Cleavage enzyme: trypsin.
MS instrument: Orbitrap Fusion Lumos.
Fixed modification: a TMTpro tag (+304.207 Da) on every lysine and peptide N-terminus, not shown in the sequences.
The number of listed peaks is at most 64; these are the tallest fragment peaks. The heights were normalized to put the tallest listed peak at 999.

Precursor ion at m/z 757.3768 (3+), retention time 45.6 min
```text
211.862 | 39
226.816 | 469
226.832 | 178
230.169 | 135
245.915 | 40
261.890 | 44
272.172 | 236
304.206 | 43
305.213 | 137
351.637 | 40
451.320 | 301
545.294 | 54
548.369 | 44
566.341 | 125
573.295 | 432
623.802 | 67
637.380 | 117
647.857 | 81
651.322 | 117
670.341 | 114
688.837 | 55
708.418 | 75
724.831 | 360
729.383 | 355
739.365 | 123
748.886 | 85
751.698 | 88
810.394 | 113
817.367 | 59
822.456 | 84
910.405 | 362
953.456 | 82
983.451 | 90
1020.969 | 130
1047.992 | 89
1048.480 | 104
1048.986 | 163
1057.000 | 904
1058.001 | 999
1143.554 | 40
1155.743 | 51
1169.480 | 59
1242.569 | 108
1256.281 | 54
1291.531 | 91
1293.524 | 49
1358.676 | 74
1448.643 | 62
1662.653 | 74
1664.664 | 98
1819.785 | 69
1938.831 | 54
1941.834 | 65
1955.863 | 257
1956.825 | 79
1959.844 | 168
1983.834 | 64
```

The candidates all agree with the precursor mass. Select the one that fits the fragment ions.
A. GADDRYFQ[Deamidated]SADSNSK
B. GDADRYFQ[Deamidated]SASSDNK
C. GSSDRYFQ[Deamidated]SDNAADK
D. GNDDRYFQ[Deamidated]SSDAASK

C
Ion matches (b and y): 3 for A, 3 for B, 13 for C and 3 for D.

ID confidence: fairly high
Peaks accounted for:
m/z 910.405: b14(2+)
m/z 724.831: b10(2+)
m/z 451.320: y1
m/z 305.213: cleaved tag
m/z 566.341: y2
m/z 637.380: y3
m/z 651.322: b4
m/z 810.394: y11(2+)
m/z 751.698: precursor-17(3+)
m/z 822.456: y5
m/z 953.456: b6-17
m/z 708.418: y4
m/z 1819.785: b14
m/z 623.802: b8(2+)
m/z 1448.643: b10
m/z 817.367: b12(2+)